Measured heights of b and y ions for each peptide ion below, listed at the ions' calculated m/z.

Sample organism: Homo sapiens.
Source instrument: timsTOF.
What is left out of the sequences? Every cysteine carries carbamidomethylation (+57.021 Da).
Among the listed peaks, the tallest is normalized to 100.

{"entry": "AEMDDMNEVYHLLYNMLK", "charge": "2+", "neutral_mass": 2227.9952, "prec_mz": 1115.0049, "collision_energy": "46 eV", "Mz": [332.127, 562.181, 668.344, 693.222, 807.265, 936.307, 1031.571, 1035.376, 1194.634, 1198.439, 1335.498, 1448.582], "rel_int": [33, 95, 44, 100, 100, 57, 58, 89, 57, 63, 52, 49], "ann": ["b3", "b5", "y5", "b6", "b7", "b8", "y8", "b9", "y9", "b10", "b11", "b12"]}

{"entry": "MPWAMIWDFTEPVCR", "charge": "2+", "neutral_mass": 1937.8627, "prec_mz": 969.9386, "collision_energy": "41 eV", "Mz": [229.101, 335.150, 415.180, 434.218, 486.217, 531.271, 617.257, 660.313, 730.341, 761.361, 908.429, 916.421, 1023.456, 1031.448, 1178.516, 1209.536, 1322.620, 1408.606, 1453.660, 1524.697], "rel_int": [30, 34, 46, 8, 49, 100, 34, 19, 49, 11, 46, 29, 18, 28, 12, 63, 11, 26, 13, 21], "ann": ["b2", "y2", "b3", "y3", "b4", "y4", "b5", "y5", "b6", "y6", "y7", "b7", "y8", "b8", "b9", "y9", "y10", "b11", "y11", "y12"]}

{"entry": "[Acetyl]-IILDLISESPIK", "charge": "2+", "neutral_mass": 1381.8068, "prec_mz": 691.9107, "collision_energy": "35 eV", "Mz": [269.186, 357.250, 382.270, 444.282, 497.297, 573.324, 610.381, 660.356, 723.465, 773.440, 886.524, 1001.551, 1114.635], "rel_int": [55, 53, 32, 48, 90, 42, 34, 100, 49, 35, 47, 28, 34], "ann": ["b2", "y3", "b3", "y4", "b4", "y5", "b5", "y6", "b6", "y7", "y8", "y9", "y10"]}